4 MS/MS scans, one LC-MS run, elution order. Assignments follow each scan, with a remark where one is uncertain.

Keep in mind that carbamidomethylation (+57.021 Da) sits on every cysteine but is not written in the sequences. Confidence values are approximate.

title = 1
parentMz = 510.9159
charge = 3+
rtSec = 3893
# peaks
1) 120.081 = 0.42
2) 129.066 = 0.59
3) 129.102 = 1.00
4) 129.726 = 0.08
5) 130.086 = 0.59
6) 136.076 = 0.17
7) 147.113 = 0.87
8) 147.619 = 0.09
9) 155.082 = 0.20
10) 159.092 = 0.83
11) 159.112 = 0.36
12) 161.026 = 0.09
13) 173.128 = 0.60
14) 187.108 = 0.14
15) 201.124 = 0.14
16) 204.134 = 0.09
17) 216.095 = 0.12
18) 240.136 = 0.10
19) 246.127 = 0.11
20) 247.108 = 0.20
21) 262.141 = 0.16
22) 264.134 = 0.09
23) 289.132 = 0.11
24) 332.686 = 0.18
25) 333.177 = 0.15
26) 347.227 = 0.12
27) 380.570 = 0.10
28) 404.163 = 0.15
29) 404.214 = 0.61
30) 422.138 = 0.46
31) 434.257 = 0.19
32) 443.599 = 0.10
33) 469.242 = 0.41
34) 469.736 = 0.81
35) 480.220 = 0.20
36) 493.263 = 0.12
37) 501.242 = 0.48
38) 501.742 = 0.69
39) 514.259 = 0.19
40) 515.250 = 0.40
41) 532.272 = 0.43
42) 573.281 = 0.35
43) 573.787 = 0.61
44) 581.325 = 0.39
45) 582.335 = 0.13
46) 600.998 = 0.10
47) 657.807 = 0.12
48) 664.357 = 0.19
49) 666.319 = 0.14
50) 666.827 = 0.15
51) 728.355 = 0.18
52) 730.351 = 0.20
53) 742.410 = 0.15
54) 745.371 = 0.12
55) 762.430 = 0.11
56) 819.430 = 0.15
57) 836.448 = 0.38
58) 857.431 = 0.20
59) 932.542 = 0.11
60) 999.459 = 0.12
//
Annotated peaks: 129.07 -> b2, 129.10 -> y1-H2O, 130.09 -> y1-NH3, 147.11 -> y1, 159.09 -> imm(W), 262.14 -> y2, 333.18 -> y3, 404.21 -> y4, 493.26 -> y9^2, 514.26 -> y5-H2O, 515.25 -> y5-NH3, 532.27 -> y5, 573.28 -> y10^2, 657.81 -> y11-NH3^2, 666.32 -> y11^2, 730.35 -> y13^2, 742.41 -> y7, 857.43 -> y8, 999.46 -> b9
Sequence: AGAWCKDPLQAADK (confident)

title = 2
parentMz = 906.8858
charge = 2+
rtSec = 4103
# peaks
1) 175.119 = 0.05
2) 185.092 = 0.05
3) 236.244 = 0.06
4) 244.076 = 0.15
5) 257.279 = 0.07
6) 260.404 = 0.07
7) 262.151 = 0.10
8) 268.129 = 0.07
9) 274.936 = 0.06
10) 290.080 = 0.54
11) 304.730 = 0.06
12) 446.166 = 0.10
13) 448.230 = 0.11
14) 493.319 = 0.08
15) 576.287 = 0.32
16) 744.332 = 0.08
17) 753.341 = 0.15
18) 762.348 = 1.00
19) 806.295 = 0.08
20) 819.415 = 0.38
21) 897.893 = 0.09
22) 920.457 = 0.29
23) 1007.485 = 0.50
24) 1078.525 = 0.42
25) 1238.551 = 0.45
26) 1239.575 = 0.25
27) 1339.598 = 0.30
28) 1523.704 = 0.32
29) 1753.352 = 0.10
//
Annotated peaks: 175.12 -> y1, 185.09 -> internal-PS, 262.15 -> y2, 290.08 -> b2, 448.23 -> y3, 576.29 -> y4, 753.34 -> y14-H2O^2, 762.35 -> y14^2, 806.30 -> b7, 819.42 -> y7, 897.89 -> precursor-H2O^2, 920.46 -> y8, 1007.49 -> y9, 1078.53 -> y10, 1238.55 -> y11, 1339.60 -> y12, 1523.70 -> y14
Sequence: (+43.01)-MDPSTCASTGSVQWSR (confident)

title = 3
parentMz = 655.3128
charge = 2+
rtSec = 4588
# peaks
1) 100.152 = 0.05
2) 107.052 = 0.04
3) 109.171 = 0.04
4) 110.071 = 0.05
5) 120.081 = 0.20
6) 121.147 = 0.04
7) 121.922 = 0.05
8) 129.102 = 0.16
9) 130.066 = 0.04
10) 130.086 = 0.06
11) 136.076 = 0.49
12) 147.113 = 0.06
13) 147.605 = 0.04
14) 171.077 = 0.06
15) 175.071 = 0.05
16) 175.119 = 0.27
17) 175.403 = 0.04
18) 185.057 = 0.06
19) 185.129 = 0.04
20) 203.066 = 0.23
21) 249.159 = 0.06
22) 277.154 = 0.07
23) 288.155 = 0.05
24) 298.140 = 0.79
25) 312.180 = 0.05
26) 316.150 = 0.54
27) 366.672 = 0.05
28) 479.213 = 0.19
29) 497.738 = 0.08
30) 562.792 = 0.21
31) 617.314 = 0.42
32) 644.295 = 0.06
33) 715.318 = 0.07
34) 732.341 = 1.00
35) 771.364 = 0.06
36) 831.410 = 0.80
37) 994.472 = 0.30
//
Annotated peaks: 110.07 -> imm(H), 120.08 -> imm(F), 136.08 -> imm(Y), 175.07 -> a2, 175.12 -> y1, 185.06 -> b2-H2O, 203.07 -> b2, 249.16 -> internal-LY-CO, 277.15 -> internal-LY, 288.16 -> a3, 298.14 -> b3-H2O, 312.18 -> y2, 316.15 -> b3, 366.67 -> y6^2, 479.21 -> b4, 497.74 -> y8^2, 617.31 -> y5, 715.32 -> y6-NH3, 732.34 -> y6, 831.41 -> y7, 994.47 -> y8
Sequence: DSLYVN(+0.98)GFTHR (confident)

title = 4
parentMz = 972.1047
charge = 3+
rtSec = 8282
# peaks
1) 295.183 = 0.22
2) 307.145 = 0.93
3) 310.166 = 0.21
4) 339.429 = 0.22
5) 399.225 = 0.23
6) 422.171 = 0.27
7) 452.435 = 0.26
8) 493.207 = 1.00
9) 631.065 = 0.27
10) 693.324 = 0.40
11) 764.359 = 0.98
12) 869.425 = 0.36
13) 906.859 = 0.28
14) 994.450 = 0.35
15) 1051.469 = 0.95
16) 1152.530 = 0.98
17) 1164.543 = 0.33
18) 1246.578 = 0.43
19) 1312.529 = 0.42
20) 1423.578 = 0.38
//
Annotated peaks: 307.15 -> y2, 422.17 -> y3, 493.21 -> y4, 693.32 -> y6, 764.36 -> y7, 869.43 -> b10-NH3, 994.45 -> y9, 1051.47 -> y10, 1152.53 -> y11, 1423.58 -> y13-NH3
Sequence: AAFGQGSGPIMLDEVQCTGTEASLADCK isolated at M+1 (tentative) / AAFGQ(+0.98)GSGPIMLDEVQCTGTEASLADCK (doubtful)

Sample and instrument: Species of origin: Homo sapiens. Sample conditions: strain: OVCAR3; material: exosomes from cell culture; health: epithelial ovarian cancer; method: Q Exactive LC-MS/MS. Digestion of the proteins employed trypsin. The data were collected using HCD fragmentation.